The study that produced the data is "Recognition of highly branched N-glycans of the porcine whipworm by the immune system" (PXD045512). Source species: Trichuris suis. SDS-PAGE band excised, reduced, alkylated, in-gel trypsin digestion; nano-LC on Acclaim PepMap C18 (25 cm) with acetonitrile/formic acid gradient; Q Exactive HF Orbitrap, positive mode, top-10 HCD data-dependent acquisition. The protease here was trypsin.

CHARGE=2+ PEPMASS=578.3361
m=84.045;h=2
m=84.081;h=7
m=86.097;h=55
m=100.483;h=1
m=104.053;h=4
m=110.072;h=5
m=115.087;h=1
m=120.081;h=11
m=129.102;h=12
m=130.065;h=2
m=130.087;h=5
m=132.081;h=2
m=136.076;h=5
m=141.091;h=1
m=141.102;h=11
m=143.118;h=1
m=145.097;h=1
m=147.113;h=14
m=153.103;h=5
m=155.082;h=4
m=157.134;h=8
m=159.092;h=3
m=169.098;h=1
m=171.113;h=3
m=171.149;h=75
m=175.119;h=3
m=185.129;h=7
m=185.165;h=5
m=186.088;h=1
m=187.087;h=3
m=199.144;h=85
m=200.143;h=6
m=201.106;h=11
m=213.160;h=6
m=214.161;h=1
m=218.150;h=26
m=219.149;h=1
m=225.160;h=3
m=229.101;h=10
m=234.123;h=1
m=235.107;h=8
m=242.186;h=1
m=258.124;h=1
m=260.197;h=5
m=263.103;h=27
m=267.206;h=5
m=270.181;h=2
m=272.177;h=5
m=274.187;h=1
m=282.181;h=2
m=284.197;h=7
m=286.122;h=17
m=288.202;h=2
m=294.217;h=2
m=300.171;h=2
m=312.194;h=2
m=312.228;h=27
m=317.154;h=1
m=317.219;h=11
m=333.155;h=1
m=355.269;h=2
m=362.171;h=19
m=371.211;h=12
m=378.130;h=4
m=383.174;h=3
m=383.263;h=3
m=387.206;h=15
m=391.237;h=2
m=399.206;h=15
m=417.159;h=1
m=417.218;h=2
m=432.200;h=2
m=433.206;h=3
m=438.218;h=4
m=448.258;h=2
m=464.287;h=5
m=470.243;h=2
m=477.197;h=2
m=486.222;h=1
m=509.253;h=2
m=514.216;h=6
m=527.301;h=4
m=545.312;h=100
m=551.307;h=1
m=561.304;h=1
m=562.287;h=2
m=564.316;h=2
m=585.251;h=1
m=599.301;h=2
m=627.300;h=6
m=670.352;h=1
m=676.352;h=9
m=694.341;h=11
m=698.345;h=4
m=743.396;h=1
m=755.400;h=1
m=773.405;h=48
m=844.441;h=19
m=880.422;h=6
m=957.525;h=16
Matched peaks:
- 545.31: y5
- 199.14: b2
- 171.15: a2
- 86.10: Imm-L/I
- 773.41: y7
- 312.23: b3
- 844.44: y8
- 286.12: internal MPG
- 957.53: y9
- 399.21: internal PGMI
- 387.21: y7²⁺
- 147.11: y1
- 129.10: y1-H2O
- 201.11: internal PM-CO
- 141.10: internal AP-CO
- 229.10: internal PM
- 676.35: y6
- 157.13: internal LA-CO
- 185.13: internal LA
- 84.08: Imm-K-NH3
- 284.20: internal VLA
- 514.22: internal PMPGM
- 213.16: internal VL
- 627.30: internal PMPGMI
- 185.17: internal VL-CO
- 260.20: y2
- 130.09: y1-NH3
- 155.08: internal PG
- 104.05: Imm-M
- 383.26: b4
- 383.17: internal PMPG
- 448.26: y4
- 282.18: internal LAP
- 391.24: y3
- 355.27: a4
- 294.22: b3-H2O
- 169.10: internal AP
- 242.19: y2-H2O
- 214.16: internal VL isotope
Interpretation: VVLAPMPGMIK
ID confidence: very strong
PTMs: none; Elemental formula: C53H94N12O12S2; Calculated mass: 1154.6556 Da; Precursor error: +1.8 ppm